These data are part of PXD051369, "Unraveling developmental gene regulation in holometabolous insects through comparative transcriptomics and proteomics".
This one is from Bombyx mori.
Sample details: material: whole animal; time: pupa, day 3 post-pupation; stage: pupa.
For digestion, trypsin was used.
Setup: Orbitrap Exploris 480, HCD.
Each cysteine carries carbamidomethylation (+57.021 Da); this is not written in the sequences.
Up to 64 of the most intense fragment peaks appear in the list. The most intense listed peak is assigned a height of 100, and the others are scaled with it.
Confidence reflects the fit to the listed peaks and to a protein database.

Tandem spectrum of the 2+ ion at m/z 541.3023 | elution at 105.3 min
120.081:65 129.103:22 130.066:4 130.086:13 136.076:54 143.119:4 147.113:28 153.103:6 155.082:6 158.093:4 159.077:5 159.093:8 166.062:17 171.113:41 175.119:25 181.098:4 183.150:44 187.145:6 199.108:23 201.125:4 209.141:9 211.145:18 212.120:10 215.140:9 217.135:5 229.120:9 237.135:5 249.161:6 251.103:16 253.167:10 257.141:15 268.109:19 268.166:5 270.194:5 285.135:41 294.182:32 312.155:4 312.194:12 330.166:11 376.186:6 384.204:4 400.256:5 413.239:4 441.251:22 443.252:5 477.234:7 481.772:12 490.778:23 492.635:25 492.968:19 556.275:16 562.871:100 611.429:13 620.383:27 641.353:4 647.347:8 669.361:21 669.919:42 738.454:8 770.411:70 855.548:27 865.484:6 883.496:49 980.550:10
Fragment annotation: y1 +K 147.113, y2 +F 294.182, y3 +F 441.251, y4 +D 556.275, y5 +L 669.361, y6 +T 770.411, y7 +L 883.496, y8 +P 980.550, y8(2+) 490.778, b2 +TP 199.108, b3 +L 312.194, b4 +T 413.239, b6 +LD 641.353, y1-H2O 129.103, y1-NH3 130.086, y7-H2O 865.484, y8-H2O(2+) 481.772, b2-H2O 181.098, a2 171.113, internal TLD-H2O 312.155, internal TLD 330.166, internal LDF 376.186, internal LTLD 443.252, internal TLDF 477.234, immonium F 120.081
Candidate peptides:
1. TPLTLDFFK [0.99]
Calculated monoisotopic mass: 1080.5855 Da
Bond coverage: 8 of 8
From protein: Conserved oligomeric Golgi complex subunit 6 (A0A8R2ANM7)
Protein positions: 149-157
Organism: Bombyx mori
Precursor neutral mass: 1080.590 Da